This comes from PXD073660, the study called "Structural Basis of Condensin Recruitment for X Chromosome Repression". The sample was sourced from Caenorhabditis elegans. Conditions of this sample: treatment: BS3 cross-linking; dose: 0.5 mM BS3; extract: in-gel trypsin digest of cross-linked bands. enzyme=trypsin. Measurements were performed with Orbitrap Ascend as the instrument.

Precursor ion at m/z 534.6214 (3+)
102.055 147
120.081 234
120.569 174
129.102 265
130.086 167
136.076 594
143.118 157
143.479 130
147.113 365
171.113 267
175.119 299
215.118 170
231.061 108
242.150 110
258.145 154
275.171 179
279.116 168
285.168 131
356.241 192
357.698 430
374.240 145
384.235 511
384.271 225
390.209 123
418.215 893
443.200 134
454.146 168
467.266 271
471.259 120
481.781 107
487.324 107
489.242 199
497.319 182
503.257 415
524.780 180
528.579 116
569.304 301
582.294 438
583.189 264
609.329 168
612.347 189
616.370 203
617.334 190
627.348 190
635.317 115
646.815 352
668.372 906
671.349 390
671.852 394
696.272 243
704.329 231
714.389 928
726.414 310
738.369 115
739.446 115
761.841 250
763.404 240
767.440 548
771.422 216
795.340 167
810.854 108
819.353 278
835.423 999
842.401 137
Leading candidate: IRP(ox)ADVVPETIM(ox)TK
Reliability: less likely, 35%
Fragment matches: 835.423 -> y7 | 668.372 -> b6 | 418.215 -> y7²⁺ | 767.440 -> b7 | 147.113 -> y1 | 569.304 -> b5 | 129.102 -> y1-H2O | 771.422 -> y7-CH4SO | 609.329 -> y5 | 130.086 -> y1-NH3 | 102.055 -> immonium E | 738.369 -> y6 | 739.446 -> a7